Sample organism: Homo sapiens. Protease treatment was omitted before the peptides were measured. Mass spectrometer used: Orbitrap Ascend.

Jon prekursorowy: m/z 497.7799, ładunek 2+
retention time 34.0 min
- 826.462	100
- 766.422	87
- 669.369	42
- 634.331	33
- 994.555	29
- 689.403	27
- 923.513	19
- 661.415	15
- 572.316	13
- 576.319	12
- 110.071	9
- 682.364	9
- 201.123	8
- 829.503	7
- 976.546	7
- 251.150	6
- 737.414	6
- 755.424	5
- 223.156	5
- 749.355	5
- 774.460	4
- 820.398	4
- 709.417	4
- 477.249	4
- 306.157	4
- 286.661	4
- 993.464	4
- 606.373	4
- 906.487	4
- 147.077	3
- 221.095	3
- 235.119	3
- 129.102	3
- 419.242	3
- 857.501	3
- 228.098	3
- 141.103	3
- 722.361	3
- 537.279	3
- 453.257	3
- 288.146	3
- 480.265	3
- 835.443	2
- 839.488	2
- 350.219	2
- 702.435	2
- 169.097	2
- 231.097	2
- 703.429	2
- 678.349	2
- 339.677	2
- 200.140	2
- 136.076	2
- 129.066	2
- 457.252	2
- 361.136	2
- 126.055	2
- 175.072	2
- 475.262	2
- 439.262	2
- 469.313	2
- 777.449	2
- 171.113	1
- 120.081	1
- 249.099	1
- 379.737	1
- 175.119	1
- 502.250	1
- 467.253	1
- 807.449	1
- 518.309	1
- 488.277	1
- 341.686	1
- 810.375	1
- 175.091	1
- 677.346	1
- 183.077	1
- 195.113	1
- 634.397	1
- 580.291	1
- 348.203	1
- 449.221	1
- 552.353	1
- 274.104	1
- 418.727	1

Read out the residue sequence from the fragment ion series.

Precursor m/z = 497.7799, charge = 2+, neutral mass = 993.545 Da.

y ions read from the C-terminal end; the starting point is water plus a proton (19.018):
y2 221.095: +202.077 = perhaps A + M, or C + V, or D + S, or T + T (order unknown)
y? 477.249: +256.154 = perhaps K + Q (order unknown)
y? 576.319: +99.070 = V
y? 689.403: +113.084 = L/I
y? 826.462: +137.059 = H
y? 923.513: +97.051 = P
Remainder from the last y ion to MH+: 71.04 = A

b series read N-terminus first; origin at a proton (1.007):
b2 169.097: +168.090 = perhaps A + P (order unknown)
b3 306.157: +137.060 = H
b4 419.242: +113.085 = L/I
b5 518.309: +99.067 = V
b7 703.429: +185.120 = perhaps G + K (order unknown)
b8 774.460: +71.031 = A
From the end of the b ladder to the whole peptide (MH+, less water): 202.08 = perhaps A + M, or C + V, or T + T (order unknown)

So far the sequence reads APHLV[185.120]A[202.077], with masses in place of the unread parts. L is written for L/I.

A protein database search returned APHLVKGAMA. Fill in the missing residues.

- KG: calculated 185.116, observed 185.120
- MA: calculated 202.078, observed 202.077
Total: 993.543 Da calculated, 993.545 Da from the precursor.

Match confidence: very strong, 99%
Fragment assignments:
m/z 110.071: imm H
m/z 141.103: a2+
m/z 169.097: b2+
m/z 221.095: y2+
m/z 288.146: b3-H2O+
m/z 306.157: b3+
m/z 348.203: int PHL
m/z 350.219: int HLV
m/z 419.242: b4+
m/z 453.257: b9++
m/z 477.249: y5+
m/z 518.309: b5+
m/z 576.319: y6+
m/z 689.403: y7+
m/z 703.429: b7+
m/z 774.460: b8+
m/z 826.462: y8+
m/z 906.487: y9-NH3+
m/z 923.513: y9+
m/z 994.555: precursor+
Likely interfering peptide: SSADPSGAFR (2+), giving b2+ 175.072, y1+ 175.119, b4+ 361.136, y5+ 537.279, y6+ 634.331, y7+ 749.355, y8+ 820.398